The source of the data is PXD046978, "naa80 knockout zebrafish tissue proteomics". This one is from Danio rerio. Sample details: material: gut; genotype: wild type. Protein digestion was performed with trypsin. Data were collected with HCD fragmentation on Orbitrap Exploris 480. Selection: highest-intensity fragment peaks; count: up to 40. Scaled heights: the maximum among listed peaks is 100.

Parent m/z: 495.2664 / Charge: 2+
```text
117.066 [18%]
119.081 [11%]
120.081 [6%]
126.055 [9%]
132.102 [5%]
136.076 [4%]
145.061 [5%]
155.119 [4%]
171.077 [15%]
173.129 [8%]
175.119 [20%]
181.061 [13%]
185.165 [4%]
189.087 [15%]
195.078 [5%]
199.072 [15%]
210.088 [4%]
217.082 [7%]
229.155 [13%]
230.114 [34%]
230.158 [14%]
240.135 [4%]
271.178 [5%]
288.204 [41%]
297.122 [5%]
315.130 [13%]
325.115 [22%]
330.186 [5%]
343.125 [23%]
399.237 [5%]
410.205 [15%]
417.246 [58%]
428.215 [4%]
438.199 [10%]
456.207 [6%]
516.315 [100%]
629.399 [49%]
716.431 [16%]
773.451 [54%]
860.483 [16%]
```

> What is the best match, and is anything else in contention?
ESGSLVEIR (0.99)

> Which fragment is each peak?
SG-CO internal (117.066); SG internal (145.061); y(1) (175.119); a(2) (189.087); b(2)-H2O (199.072); b(2) (217.082); y(2)-NH3 (271.178); y(2) (288.204); b(4)-H2O (343.125); y(3)-H2O (399.237); y(3) (417.246); b(5)-H2O (456.207); y(4) (516.315); y(5) (629.399); y(6) (716.431); y(7) (773.451); y(8) (860.483)